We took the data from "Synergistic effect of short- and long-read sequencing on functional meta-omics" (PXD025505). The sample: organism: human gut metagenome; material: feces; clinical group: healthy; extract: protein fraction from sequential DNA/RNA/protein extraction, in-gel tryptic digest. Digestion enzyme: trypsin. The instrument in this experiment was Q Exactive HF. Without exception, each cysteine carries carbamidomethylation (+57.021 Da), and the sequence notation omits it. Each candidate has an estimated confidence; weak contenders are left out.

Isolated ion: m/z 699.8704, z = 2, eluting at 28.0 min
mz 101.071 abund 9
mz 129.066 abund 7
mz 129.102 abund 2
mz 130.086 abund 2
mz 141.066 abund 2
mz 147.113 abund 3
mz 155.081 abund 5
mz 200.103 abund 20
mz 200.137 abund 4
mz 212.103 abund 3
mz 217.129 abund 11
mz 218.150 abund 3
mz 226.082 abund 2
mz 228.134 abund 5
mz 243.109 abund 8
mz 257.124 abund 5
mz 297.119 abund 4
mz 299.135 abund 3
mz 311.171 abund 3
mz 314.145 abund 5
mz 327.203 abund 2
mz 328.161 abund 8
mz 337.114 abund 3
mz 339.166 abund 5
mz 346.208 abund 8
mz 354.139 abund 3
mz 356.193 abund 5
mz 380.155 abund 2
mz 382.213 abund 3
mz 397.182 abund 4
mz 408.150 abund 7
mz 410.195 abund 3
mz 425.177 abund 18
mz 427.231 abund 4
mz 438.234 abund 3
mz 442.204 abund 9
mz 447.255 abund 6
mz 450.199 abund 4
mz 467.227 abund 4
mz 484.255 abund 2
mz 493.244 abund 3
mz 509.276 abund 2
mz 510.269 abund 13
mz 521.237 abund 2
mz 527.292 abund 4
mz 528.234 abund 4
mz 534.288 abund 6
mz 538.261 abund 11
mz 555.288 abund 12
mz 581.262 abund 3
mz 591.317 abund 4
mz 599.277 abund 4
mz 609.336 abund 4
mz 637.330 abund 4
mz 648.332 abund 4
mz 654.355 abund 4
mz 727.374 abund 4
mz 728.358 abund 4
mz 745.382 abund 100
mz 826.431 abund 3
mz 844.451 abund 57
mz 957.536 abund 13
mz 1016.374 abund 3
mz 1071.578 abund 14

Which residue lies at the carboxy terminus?
Lysine, symbol K.

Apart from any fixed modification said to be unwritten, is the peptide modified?
No reportable modification.

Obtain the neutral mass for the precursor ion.
Computed: 1397.726 Da. Method: (m/z − 1.00728) × 2.

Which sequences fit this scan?
AGAQNIVPNSTGAAK 99%

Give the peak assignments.
745.382 y8, 844.451 y9, 200.103 b3, 425.177 b5-NH3, 1071.578 y11, 957.536 y10, 555.288 b6, 538.261 b6-NH3, 101.071 a2, 442.204 b5, 346.208 y4, 328.161 b4, 243.109 int QN, 129.066 b2, 534.288 y6, 447.255 y5, 356.193 int QNI, 257.124 int GAQ, 314.145 int AQN, 228.134 int NI, 527.292 y11-H2O++, 727.374 y8-H2O, 427.231 int AQNI, 728.358 y8-NH3, 648.332 y7, 654.355 b7, 591.317 y12-H2O++, 637.330 b7-NH3, 212.103 int PN, 299.135 int PNS, 311.171 int VPN, 147.113 y1, 218.150 y2, 129.102 y1-H2O, 327.203 int NIV, 130.086 y1-NH3

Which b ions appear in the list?
b2, b3, b4, b5, b6 and b7.

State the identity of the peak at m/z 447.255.
Peak at m/z 447.255, assigned y5: the last 5 residues (TGAAK), charge 1+.